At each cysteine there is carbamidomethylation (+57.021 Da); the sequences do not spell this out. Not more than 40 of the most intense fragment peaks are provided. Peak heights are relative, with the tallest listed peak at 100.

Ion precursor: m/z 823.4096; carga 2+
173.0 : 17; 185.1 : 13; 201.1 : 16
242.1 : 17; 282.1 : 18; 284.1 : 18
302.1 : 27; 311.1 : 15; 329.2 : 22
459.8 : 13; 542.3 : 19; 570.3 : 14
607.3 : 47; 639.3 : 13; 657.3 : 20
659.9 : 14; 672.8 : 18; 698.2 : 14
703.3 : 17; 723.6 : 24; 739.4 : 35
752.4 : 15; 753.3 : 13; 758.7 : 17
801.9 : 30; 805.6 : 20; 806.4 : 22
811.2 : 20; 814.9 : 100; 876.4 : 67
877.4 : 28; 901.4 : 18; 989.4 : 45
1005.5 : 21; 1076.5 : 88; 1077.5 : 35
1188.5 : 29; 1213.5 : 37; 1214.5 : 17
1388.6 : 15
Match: SLTMHSIHNSQQPR(+10) - 99%
Explained intensity: 60%
Backbone bonds with an ion: 9 of 13
Organism: Homo sapiens
Stretches of unproven order: S1-L2, N9-Q12
Ion assignments: 185.1 y1 | 282.1 y2 | 739.4 y6 | 876.4 y7 | 989.4 y8 | 1076.5 y9 | 1213.5 y10 | 672.8 y11 2+ | 723.6 y12 2+ | 201.1 b2 | 302.1 b3 | 570.3 b5 | 657.3 b6 | 284.1 b3-H2O | 639.3 b6-H2O | 752.4 b7-H2O | 173.0 a2 | 542.3 a5 | 607.3 y10 2+ or y5-H2O | 877.4 y7 M+1 | 1077.5 y9 M+1 | 1214.5 y10 M+1

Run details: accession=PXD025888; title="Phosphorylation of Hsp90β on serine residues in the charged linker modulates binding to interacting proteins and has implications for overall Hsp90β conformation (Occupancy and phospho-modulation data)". This one is from Homo sapiens. Instrument = Orbitrap Fusion. Fragment masses are of low resolution, good to about 0.5 m/z.